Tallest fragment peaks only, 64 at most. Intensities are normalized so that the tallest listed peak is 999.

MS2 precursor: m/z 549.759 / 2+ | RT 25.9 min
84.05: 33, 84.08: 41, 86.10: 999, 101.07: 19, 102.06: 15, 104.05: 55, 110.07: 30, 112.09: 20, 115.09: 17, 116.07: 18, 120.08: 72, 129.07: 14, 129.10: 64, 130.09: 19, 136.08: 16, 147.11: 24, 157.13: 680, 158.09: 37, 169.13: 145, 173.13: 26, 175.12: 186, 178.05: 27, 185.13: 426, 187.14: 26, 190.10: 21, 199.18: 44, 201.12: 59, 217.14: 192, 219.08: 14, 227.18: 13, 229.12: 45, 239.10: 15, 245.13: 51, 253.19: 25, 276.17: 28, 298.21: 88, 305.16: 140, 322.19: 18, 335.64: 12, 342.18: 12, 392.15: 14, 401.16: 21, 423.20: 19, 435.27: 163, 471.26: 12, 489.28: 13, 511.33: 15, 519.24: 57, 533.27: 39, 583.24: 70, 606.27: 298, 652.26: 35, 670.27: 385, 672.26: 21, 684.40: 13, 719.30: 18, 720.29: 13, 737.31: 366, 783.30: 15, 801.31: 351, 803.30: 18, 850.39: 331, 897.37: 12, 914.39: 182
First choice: AIIMSC(+57.02)M(+15.99)TR
Assignment confidence: almost certain, 99%
Modified residues: carbamidomethylation on C6 and oxidation on M7; Elemental formula: C43H79N13O14S3; Intensity explained: 80%; Bond coverage: 7 of 8; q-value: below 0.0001; Organism: Gibberella zeae; Measured neutral mass: 1097.503 Da
Assignments: 175.12 y1, 276.17 y2, 423.20 y3, 583.24 y4, 670.27 y5, 335.64 y5^2, 801.31 y6, 401.16 y6^2, 914.39 y7, 185.13 b2, 298.21 b3, 158.09 y1-NH3, 519.24 y4-CH4SO, 606.27 y5-CH4SO, 652.26 y5-H2O, 737.31 y6-CH4SO, 783.30 y6-H2O, 392.15 y6-H2O^2, 850.39 y7-CH4SO, 897.37 y7-NH3, 157.13 a2, 199.18 II-CO internal, 217.14 IM-CO internal, 219.08 MS internal, 227.18 II internal, 245.13 IM internal, 86.10 immonium L/I, 104.05 immonium M, 112.09 immonium R-NH3

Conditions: The biological material was derived from Fusarium graminearum. The sample: extract: stress granule-enriched fraction. The proteins were cleaved with trypsin. Spectra were acquired on Q Exactive.